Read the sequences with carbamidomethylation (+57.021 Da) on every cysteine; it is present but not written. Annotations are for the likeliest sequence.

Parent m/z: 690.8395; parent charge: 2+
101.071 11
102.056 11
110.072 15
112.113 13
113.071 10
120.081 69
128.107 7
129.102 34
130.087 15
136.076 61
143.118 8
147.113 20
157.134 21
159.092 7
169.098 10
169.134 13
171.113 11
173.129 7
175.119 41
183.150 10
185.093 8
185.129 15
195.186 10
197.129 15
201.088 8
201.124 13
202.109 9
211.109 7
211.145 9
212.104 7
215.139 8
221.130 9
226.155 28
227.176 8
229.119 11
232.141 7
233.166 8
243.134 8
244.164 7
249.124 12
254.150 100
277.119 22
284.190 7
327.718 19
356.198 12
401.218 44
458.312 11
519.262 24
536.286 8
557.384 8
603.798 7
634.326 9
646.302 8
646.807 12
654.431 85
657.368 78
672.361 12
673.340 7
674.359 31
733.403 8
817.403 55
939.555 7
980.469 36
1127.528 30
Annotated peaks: 175.12 (y1 +R), 232.14 (y2 +G), 657.37 (y7), 817.40 (y8 +C), 980.47 (y9 +Y), 1127.53 (y10 +F), 254.15 (b2 +[Delta:H(2)C(2)]-IN), 401.22 (b3 +F), 112.11 (a1), 226.16 (a2), 143.12 (internal-LG-28), 157.13 (internal-AL-28), 171.11 (internal-LG), 185.13 (internal-AL), 120.08 (F immonium), 136.08 (Y immonium)
Call: [Delta:H(2)C(2)]-INFYCPGSALGR
Confidence: 85%
Precursor mass error: -0.8 ppm; Explained intensity: 50%; Bond coverage: 6 of 11; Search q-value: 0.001; Precursor neutral mass: 1379.664 Da; Residues whose order the peaks leave open: I1-N2, P6-L10

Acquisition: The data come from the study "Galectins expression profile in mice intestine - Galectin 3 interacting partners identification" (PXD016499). Sample organism: Mus musculus. Experimental condition: strain: C57BL/6; material: jejunum enterocytes. The digestion used trypsin. The spectra were recorded with HCD fragmentation.